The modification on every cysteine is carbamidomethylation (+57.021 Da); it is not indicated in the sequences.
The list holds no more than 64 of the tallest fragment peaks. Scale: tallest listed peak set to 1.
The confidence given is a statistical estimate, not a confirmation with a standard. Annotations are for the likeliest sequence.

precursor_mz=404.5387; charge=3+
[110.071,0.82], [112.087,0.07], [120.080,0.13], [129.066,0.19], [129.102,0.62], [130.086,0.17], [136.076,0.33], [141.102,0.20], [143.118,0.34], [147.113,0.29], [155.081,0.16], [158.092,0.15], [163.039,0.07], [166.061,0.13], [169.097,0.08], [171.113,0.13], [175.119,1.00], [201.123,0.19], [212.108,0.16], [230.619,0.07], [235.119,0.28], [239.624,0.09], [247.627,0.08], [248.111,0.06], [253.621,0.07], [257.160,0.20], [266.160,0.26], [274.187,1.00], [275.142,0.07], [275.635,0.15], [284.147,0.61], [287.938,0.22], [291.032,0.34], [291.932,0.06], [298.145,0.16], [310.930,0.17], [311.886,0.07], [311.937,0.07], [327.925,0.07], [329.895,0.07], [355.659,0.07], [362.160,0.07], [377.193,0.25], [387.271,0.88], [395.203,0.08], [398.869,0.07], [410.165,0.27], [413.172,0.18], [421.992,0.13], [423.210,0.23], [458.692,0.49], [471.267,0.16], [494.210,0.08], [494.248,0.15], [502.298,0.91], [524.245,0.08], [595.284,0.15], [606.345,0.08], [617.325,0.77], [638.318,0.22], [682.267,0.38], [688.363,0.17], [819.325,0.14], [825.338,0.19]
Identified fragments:
175.119,y1
274.187,y2
387.271,y3
502.298,y4
617.325,y5
688.363,y6
266.160,b2
395.203,b3
524.245,b4
595.284,b5
298.145,b5 2+
355.659,b6 2+
825.338,b7
413.172,b7 2+
158.092,y1-NH3
257.160,y2-NH3
377.193,b3-H2O
253.621,b4-H2O 2+
110.071,immonium H
112.087,immonium R-NH3
Shortlist:
1. HKQ[Deamidated]EADDIVR 0.98
PTMs: deamidation on Q3
Chemical formula: C50H82N16O19
Bonds covered: 8 of 9
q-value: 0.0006
Precursor neutral mass: 1210.594 Da

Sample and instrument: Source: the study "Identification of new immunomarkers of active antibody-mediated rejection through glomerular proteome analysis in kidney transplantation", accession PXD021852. The analysed material came from Homo sapiens. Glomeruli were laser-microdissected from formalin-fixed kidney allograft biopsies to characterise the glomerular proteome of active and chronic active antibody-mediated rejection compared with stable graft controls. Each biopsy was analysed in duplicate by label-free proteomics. Recorded for this sample: material: laser-microdissected glomeruli from FFPE kidney allograft biopsy. Proteins were digested with trypsin. The instrument in this experiment was Orbitrap Fusion Lumos.